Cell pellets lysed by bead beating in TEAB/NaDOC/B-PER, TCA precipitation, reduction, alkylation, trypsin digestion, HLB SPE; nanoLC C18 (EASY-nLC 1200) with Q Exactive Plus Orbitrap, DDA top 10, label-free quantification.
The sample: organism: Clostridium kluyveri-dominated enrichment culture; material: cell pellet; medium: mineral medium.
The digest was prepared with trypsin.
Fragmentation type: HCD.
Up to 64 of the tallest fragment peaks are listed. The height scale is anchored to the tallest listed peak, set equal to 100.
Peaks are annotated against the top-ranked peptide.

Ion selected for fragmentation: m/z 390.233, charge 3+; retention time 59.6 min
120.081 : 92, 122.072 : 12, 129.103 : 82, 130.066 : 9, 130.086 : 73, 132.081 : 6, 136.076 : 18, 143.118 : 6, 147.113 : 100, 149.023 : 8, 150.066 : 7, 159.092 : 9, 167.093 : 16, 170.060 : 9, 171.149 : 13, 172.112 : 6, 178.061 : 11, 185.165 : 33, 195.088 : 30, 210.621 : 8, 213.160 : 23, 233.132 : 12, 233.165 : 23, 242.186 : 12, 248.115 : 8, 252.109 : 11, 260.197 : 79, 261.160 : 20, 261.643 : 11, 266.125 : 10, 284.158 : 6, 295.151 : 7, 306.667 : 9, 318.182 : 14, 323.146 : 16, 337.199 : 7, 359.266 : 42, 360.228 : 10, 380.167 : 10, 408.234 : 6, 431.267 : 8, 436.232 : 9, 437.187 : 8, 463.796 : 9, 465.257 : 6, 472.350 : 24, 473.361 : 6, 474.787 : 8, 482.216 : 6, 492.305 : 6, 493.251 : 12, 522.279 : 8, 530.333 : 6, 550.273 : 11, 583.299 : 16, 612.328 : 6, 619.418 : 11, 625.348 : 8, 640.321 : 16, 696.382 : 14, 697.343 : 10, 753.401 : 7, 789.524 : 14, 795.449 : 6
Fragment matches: y1 = 147.113, y2 = 260.197, y3 = 359.266, y4 = 472.350, y5 = 619.418, y7 = 789.524, y8++ = 463.796, y9++ = 492.305, b5 = 380.167, b6 = 437.187, b7 = 550.273, b8 = 697.343, y1-H2O = 129.103, y1-NH3 = 130.086, y2-H2O = 242.186, a7 = 522.279, internal GH-CO = 167.093, internal IV-CO = 185.165, internal GH = 195.088, internal IV = 213.160, internal IF-CO = 233.165, internal GHG = 252.109, internal IF = 261.160, internal AGH = 266.125, internal GIF = 318.182, internal GAGH = 323.146, internal FIV = 360.228, internal GIFI = 431.267, imm F = 120.081
Leading candidate: GGAGHGIFIVLK
Assignment confidence: near certain, 99%
Could also be: none close
Formula: C55H89N15O13
Calculated monoisotopic mass: 1167.6764 Da
Matched intensity: 72%
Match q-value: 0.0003
Observed mass: 1167.677 Da